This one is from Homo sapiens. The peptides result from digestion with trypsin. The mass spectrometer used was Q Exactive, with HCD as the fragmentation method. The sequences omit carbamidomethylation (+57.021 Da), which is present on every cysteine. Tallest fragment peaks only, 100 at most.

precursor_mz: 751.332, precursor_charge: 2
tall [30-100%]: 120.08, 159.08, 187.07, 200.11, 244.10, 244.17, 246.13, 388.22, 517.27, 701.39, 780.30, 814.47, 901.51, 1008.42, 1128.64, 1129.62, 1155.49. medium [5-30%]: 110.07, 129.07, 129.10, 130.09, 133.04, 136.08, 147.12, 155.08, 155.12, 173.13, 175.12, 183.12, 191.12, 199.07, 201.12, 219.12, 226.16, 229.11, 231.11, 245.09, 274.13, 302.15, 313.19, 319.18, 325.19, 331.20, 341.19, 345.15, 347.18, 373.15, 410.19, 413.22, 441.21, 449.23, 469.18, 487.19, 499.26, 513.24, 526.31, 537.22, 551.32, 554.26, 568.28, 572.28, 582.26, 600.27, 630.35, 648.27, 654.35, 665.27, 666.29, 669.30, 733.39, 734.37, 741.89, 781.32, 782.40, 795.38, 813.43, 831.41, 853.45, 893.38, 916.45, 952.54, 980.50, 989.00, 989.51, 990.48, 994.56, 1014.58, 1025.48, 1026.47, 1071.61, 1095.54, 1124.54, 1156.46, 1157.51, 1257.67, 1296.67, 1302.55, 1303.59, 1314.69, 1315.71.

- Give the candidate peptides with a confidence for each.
  GAAFFDIDQCSDR [secure]

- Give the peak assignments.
  y1 +R (175.12) | y4 +CSD (537.22) | y5 +Q (665.27) | y6 +D (780.30) | y7 +I (893.38) | y8 +D (1008.42) | y9 +F (1155.49) | y10 +F (1302.55) | b2 +GA (129.07) | b3 +A (200.11) | b4 +F (347.18) | a4 (319.18) | imm. F (120.08) | imm. C(cam) (133.04)